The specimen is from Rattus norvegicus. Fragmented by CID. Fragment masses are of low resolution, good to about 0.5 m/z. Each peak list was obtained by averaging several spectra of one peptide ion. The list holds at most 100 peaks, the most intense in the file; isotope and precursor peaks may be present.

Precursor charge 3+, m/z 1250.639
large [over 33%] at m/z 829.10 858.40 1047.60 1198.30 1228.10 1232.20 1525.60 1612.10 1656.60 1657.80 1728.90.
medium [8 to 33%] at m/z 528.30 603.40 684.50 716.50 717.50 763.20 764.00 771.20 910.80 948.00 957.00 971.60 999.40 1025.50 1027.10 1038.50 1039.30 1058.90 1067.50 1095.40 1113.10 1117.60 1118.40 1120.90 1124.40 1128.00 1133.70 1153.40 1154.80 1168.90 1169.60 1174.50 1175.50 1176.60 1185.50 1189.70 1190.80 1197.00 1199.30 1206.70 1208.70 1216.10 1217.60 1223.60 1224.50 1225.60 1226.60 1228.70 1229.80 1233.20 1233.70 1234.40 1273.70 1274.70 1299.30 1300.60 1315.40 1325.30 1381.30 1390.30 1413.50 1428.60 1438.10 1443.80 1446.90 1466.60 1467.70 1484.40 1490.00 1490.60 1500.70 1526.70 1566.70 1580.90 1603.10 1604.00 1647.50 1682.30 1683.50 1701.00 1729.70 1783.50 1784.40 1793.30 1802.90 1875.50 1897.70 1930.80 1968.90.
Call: LSITLPLSNTLFLASETEYMPWEAALSSLNYFK
Certainty: 90%
Modifications: none
Chemical formula: C175H265N37O52S
Calculated monoisotopic mass: 3748.8950 Da
Bond coverage: 15 of 32
Protein: Aminopeptidase N (Anpep, P15684)
Organism: Rattus norvegicus
Order not shown by the fragments: L1-L5, P6-L11, S15-E16, T17-E18, W22-A25, S28-N30, F32-K33
Assigned peaks:
528.30: b5
771.20: y6
829.10: y14²⁺
858.40: y7
957.00: b18-H2O²⁺
1025.50: y17²⁺
1038.50: b19-H2O²⁺
1047.60: b19²⁺
1095.40: y10-H2O
1113.10: b20²⁺
1133.70: y19²⁺
1153.40: b11
1168.90: y20²⁺
1224.50: y11-H2O
1225.60: y21²⁺
1299.30: y22²⁺
1300.60: b12
1390.30: b25²⁺
1413.50: b13
1428.60: y12
1446.90: b26²⁺
1525.60: y13
1526.70: y13+i
1612.10: y28²⁺
1647.50: b30²⁺
1656.60: y14
1728.90: b31²⁺
1930.80: b18